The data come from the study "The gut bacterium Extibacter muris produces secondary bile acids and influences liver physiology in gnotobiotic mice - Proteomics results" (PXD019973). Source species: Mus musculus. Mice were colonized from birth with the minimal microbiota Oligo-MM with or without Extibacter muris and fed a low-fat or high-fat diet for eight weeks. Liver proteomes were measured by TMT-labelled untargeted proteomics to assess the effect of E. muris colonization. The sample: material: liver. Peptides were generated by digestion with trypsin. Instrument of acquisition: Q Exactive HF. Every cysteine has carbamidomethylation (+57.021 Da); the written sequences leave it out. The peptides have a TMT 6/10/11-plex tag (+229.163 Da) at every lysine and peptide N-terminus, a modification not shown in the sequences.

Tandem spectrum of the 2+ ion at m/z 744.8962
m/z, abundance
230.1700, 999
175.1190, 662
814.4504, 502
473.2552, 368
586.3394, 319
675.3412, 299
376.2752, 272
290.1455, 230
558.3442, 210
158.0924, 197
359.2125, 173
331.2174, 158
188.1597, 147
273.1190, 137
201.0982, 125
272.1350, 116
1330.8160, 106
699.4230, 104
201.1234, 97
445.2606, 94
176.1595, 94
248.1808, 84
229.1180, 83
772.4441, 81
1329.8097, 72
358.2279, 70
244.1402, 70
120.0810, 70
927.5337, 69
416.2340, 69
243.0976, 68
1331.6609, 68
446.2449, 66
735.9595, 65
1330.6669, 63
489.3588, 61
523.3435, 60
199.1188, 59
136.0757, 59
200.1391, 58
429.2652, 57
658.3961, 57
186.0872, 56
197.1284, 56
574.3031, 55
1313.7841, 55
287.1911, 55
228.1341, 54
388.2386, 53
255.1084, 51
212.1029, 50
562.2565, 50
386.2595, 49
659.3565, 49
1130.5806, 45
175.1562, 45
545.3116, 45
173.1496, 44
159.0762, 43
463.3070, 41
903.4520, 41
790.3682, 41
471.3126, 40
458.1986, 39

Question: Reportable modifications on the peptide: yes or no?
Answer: Yes, the peptide bears deamidation on N10.

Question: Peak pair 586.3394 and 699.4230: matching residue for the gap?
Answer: The gap comes to 113.0836. The residue that fits is leucine or isoleucine (L/I), residue mass 113.0841.

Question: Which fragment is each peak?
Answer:
158.0924	y1-17
175.1190	y1
186.0872	int(NA)
200.1391	int(NI-28)
201.1234	int(LS)
228.1341	int(NI)
229.1180	int(ID)
230.1700	intact tag
272.1350	y2-18
273.1190	y2-17
290.1455	y2
331.2174	a1
359.2125	b1
445.2606	a2
458.1986	y4-17
473.2552	b2
558.3442	a3
562.2565	y5
586.3394	b3
675.3412	y6
699.4230	b4
790.3682	y7
814.4504	b5
903.4520	y8
927.5337	b6
1130.5806	y10

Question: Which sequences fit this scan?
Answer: ENIIDLSNAN(+0.98)R
Assignment confidence: high